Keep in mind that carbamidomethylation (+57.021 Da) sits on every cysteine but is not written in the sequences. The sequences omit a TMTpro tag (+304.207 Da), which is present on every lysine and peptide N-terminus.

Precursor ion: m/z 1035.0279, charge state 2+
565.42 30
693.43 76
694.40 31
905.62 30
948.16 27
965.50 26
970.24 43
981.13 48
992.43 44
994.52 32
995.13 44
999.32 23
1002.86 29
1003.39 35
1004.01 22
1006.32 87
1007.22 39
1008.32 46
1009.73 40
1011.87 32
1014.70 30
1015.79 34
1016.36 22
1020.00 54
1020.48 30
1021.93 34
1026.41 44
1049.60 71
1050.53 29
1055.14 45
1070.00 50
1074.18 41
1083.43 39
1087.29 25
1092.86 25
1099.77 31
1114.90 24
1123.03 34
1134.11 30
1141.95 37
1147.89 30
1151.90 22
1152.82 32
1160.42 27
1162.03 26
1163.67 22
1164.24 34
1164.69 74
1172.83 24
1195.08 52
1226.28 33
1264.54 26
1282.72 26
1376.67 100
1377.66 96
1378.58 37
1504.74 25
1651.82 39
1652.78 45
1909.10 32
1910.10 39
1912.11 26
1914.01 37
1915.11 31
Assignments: [(1049.60, "y9"), (1164.69, "y10"), (1376.67, "y12"), (1504.74, "y13"), (1651.82, "y14"), (565.42, "b2"), (693.43, "b3"), (905.62, "b5"), (1020.48, "b6"), (1264.54, "b8-NH3"), (1026.41, "parent-H2O^2"), (694.40, "b3+i"), (1050.53, "y9+i"), (1377.66, "y12+i"), (1652.78, "y14+i")]
Potential peptides:
#1 LFQPDDTCIISGWGR: more likely than not

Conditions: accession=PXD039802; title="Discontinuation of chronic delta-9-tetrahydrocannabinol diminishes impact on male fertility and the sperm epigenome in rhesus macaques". The sample was taken from Macaca mulatta. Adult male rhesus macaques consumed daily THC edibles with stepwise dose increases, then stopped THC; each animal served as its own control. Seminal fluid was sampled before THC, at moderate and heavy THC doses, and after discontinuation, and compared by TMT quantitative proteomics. Experimental condition: run type: fraction series; material: seminal fluid; mixed conditions: pre-THC, moderate THC, heavy THC and post-discontinuation samples plus pooled reference. The proteins underwent trypsin digestion. MS instrument: Orbitrap Fusion. MS2 resolution: low (0.5 m/z tolerance).